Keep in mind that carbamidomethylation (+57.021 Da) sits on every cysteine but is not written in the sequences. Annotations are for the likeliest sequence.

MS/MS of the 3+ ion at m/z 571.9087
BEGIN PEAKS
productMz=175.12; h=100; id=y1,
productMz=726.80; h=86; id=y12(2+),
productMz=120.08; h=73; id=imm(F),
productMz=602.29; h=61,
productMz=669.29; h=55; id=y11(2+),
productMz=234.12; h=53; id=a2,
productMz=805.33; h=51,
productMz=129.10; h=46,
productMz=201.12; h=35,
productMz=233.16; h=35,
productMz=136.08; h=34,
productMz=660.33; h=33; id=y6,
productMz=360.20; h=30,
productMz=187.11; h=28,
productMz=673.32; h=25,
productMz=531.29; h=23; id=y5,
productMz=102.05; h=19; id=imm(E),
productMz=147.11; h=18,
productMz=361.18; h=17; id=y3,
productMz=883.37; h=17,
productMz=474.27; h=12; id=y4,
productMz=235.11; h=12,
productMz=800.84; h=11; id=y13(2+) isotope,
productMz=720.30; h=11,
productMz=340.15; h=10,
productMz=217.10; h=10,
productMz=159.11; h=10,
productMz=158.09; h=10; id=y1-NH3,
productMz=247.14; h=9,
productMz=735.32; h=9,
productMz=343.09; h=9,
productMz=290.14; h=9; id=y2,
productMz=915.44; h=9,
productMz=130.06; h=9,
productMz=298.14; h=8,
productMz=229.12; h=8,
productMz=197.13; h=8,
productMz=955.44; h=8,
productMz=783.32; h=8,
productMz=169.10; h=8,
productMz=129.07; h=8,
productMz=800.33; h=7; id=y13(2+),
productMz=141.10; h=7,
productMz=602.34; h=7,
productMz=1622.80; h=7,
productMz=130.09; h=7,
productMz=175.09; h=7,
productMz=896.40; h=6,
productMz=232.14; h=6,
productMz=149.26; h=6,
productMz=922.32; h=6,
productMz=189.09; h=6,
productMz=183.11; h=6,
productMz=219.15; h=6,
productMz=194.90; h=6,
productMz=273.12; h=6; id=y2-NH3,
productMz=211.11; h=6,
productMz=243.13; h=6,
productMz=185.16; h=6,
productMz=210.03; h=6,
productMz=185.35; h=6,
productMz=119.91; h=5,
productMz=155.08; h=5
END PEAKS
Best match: NFDNM[Dioxidation]REDEGLADR - 85%; or other - 15%
Mods: dioxidation on M5
Chemical formula: C67H104N22O29S
Calculated mass: 1712.7060 Da
Backbone bonds with an ion: 9 of 13
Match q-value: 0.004

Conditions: Protease used: trypsin. Measured on Q Exactive HF.